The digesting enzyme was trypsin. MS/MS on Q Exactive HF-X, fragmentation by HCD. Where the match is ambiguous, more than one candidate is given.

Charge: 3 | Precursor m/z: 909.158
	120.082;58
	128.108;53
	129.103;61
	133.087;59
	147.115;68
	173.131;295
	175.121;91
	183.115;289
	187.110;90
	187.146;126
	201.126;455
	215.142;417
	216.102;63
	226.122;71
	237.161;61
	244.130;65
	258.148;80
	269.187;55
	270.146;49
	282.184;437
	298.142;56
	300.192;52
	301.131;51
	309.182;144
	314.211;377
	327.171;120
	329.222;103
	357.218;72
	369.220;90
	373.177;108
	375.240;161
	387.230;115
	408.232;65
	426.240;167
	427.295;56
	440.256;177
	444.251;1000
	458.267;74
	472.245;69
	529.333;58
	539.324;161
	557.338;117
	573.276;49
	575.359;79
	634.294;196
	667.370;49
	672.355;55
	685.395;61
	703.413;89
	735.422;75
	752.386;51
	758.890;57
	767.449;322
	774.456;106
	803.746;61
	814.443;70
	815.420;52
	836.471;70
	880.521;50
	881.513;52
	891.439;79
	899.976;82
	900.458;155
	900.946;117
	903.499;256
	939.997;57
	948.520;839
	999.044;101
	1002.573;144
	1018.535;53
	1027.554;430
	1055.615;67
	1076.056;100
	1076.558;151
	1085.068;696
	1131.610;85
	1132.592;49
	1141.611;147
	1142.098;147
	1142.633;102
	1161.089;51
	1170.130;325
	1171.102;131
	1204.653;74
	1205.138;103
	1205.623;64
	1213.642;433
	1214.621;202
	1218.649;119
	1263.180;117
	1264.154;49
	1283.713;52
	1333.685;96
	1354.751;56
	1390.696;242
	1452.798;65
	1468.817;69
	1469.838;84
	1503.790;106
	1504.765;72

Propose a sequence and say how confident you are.
1. VTVSGIDGTPNQTTAIDKIEQIPAEK (0.99)

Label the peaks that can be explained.
147.115 y1 +K | 685.395 y6 | 814.443 y7 +E | 1055.615 y9 +KI | 1283.713 y11 +ID | 1354.751 y12 +A | 948.520 y17²⁺ | 999.044 y18²⁺ +T | 1027.554 y19²⁺ +G | 1170.130 y22²⁺ +GID | 1213.642 y23²⁺ +S | 1263.180 y24²⁺ +V | 201.126 b2 +VT | 300.192 b3 +V | 387.230 b4 +S | 444.251 b5 +G | 557.338 b6 +I | 672.355 b7 +D | 899.976 b18²⁺ | 1085.068 b21²⁺ +IEQ | 1141.611 b22²⁺ +I | 129.103 y1-H2O | 258.148 y2-H2O | 939.997 y17-NH3²⁺ | 1018.535 y19-H2O²⁺ | 1204.653 y23-H2O²⁺ | 1205.138 y23-NH3²⁺ | 183.115 b2-H2O | 282.184 b3-H2O | 369.220 b4-H2O | 426.240 b5-H2O | 539.324 b6-H2O | 1076.056 b21-H2O²⁺ | 1076.558 b21-NH3²⁺ | 1132.592 b22-H2O²⁺ | 173.131 a2 | 903.499 precursor-NH3³⁺ | 187.110 internal VS | 244.130 internal DK | 298.142 internal PAE | 357.218 internal IDK | 373.177 internal SGID

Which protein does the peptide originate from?
Biotin/lipoyl-binding protein (KII88_04100, A0AB35FYM3, Leuconostoc gelidum), residues 228 to 253 (other genes whose proteins hold it: 2).

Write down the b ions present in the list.
b2, b3, b4, b5, b6, b7, b18, b21 and b22.